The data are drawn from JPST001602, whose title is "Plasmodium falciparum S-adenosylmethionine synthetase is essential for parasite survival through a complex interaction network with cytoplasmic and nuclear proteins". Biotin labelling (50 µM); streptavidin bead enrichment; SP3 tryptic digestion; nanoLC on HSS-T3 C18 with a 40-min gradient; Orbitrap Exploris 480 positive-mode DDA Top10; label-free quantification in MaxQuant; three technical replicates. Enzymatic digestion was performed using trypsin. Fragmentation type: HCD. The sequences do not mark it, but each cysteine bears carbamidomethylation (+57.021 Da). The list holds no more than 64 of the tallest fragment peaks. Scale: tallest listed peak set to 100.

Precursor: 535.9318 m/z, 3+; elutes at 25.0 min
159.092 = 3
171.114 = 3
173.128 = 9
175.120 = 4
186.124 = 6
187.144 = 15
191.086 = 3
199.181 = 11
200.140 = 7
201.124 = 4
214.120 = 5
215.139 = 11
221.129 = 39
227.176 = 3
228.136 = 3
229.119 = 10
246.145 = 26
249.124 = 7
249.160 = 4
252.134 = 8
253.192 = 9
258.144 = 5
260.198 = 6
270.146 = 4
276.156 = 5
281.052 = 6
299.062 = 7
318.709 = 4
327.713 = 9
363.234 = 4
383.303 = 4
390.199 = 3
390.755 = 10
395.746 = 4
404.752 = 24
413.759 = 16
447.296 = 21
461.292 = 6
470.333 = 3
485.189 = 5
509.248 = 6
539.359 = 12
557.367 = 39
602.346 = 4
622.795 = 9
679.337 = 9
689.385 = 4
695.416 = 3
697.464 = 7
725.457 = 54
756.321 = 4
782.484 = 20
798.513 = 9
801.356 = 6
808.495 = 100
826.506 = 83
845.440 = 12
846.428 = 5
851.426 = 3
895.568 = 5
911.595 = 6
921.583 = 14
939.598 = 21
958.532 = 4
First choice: TFLSDESHSLVNEK 90%
Chemical formula: C69H108N18O26; Theoretical neutral mass: 1604.7682 Da; Precursor error: +3.3 ppm; Residues whose order the peaks leave open: T1-F2, S4-H8, L10-V11, E13-K14
Interpreted peaks: 276.16 [y2], 390.20 [y3], 602.35 [y5], 689.39 [y6], 622.80 [y11++], 679.34 [y12++], 249.12 [b2], 258.14 [y2-H2O], 221.13 [a2]